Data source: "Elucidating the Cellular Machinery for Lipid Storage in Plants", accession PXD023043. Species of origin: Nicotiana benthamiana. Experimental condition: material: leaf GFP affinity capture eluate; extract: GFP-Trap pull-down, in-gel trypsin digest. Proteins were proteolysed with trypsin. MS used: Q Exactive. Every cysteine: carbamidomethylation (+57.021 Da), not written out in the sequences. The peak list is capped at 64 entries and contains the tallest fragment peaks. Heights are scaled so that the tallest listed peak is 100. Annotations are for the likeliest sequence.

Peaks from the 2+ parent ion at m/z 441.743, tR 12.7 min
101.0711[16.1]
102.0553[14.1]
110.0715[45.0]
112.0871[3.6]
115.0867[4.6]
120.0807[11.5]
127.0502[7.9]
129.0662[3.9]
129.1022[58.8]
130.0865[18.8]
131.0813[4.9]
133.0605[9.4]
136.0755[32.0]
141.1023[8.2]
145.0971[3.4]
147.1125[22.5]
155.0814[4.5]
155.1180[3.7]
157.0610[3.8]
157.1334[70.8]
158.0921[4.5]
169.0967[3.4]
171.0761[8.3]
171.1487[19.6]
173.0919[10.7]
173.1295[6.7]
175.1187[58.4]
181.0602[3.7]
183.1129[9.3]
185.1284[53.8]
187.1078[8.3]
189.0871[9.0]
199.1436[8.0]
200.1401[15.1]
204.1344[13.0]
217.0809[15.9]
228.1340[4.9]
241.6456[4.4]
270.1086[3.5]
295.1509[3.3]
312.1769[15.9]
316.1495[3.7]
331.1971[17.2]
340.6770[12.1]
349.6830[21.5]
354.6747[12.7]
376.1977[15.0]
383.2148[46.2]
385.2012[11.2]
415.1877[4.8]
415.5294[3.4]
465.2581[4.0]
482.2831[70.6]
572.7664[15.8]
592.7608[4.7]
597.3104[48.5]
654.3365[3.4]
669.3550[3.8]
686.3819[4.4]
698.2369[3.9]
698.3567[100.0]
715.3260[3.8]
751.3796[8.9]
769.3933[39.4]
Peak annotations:
y1	175.1187
y2	312.1769
y3	383.2148
y4	482.2831
y4^2	241.6456
y5	597.3104
y6	698.3567
y6^2	349.6830
y7	769.3933
y7^2	385.2012
b2	185.1284
y1-NH3	158.0921
y2-NH3	295.1509
y4-NH3	465.2581
y6-H2O^2	340.6770
y7-H2O	751.3796
y7-H2O^2	376.1977
a2	157.1334
int AT-CO	145.0971
int AT-H2O	155.0814
int AT	173.0919
int TD-CO	189.0871
int TD	217.0809
int TDV	316.1495
Imm-H	110.0715
Imm-R-NH3	112.0871
Putative peptide: LATDVAHR
Certainty: very high, 99%
Alternative assignments: none in contention
Mods: none
Intensity explained: 63%
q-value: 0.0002
Measured neutral mass: 881.471 Da
Order not shown by the fragments: none